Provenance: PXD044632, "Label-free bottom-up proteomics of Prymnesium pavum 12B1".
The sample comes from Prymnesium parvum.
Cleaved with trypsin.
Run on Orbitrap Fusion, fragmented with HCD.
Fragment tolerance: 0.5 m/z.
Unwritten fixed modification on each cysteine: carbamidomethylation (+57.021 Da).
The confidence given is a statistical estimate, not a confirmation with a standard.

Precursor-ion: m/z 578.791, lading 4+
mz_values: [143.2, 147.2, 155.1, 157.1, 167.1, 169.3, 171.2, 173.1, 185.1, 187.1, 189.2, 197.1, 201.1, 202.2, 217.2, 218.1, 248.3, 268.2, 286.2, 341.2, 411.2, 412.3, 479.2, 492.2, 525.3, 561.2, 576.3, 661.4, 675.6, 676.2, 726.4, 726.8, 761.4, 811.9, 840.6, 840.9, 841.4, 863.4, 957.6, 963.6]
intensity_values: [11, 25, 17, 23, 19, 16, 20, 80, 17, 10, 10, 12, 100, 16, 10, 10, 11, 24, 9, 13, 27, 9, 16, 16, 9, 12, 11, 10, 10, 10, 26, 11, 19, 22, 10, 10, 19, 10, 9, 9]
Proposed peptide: AEFPSTPELHQLVSDHIYTK
Est. probability: 0.90
Formula: C105H158N26O33 | Theoretical neutral mass: 2311.1485 Da | Share of listed intensity explained: 43% | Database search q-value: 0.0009 | Organism: Prymnesium parvum | Neutral mass: 2311.135 Da | Order not fixed by the main ion series: A1-E2, F3-T6, P7-L12, S14-D15, H16-I17
Fragment matches: 147.2 y1, 173.1 a2, 201.1 b2, 248.3 y2, 411.2 y3, 412.3 y3 isotope, 661.4 y5, 676.2 b12++, 840.6 y14++, 841.4 b8-H2O, 863.4 y7